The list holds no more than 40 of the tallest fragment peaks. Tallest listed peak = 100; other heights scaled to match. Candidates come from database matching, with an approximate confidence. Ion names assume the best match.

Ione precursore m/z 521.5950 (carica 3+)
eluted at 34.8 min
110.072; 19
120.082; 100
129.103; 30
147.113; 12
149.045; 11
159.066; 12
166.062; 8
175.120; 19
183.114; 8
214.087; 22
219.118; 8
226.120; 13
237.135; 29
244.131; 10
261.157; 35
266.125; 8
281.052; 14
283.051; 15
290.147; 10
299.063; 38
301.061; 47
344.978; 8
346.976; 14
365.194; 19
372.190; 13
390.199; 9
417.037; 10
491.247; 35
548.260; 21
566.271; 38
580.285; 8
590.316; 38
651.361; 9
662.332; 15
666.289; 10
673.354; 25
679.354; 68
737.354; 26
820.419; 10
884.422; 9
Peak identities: 110.072 = imm. H, 120.082 = imm. F, 129.103 = y1-H2O, 147.113 = y1, 237.135 = b2, 244.131 = y2-NH3, 261.157 = y2, 266.125 = internal HQ, 365.194 = b3, 372.190 = y3-H2O, 390.199 = y3, 491.247 = y4, 548.260 = b5-H2O, 566.271 = b5, 590.316 = y5, 651.361 = a6, 662.332 = b6-NH3, 673.354 = y6-CH4SO, 679.354 = b6, 737.354 = y6, 820.419 = y7-CH4SO, 884.422 = y7
Interpretation: VHQSNIFM[Oxidation]VTENK
Certainty: 99%
Mods: oxidation on M8 | Formula: C67H107N19O22S | Calculated monoisotopic mass: 1561.7559 Da | Precursor error: +4.7 ppm | Protein match: Ciliated left-right organizer ZP-N domains-containing protein (CIROZ, Q8N9H9) | Protein positions: 297-309 | Protein's organism: Homo sapiens | Neutral mass: 1561.763 Da | Residues the ladder does not order: V1-H2, S4-N5

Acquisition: The sample material stems from Homo sapiens. The peptides come from proteins digested with trypsin. The peptide ions were fragmented by HCD.